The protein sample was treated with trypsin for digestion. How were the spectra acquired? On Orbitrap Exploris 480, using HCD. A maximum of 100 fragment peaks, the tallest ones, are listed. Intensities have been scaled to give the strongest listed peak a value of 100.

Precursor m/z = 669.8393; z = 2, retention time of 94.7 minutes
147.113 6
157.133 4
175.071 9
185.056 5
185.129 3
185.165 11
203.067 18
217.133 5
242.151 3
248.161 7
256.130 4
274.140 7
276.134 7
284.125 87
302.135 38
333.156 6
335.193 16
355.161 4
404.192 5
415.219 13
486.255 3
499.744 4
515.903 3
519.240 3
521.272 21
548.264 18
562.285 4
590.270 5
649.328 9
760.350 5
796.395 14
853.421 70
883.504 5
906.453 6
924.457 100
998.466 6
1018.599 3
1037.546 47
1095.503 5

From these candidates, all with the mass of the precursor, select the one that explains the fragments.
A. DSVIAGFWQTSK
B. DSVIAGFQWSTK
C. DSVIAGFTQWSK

Option B.

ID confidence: 0.99
Peak assignments: 147.113 = y1; 157.133 = int. IA-CO; 175.071 = a2; 185.056 = b2-H2O; 185.129 = int. IA; 203.067 = b2; 242.151 = int. IAG; 248.161 = y2; 274.140 = a3; 276.134 = int. FQ; 284.125 = b3-H2O; 302.135 = b3; 333.156 = int. GFQ; 335.193 = y3; 404.192 = int. AGFQ; 415.219 = b4; 486.255 = b5; 521.272 = y4; 649.328 = y5; 796.395 = y6; 853.421 = y7; 906.453 = y8-H2O; 924.457 = y8; 1037.546 = y9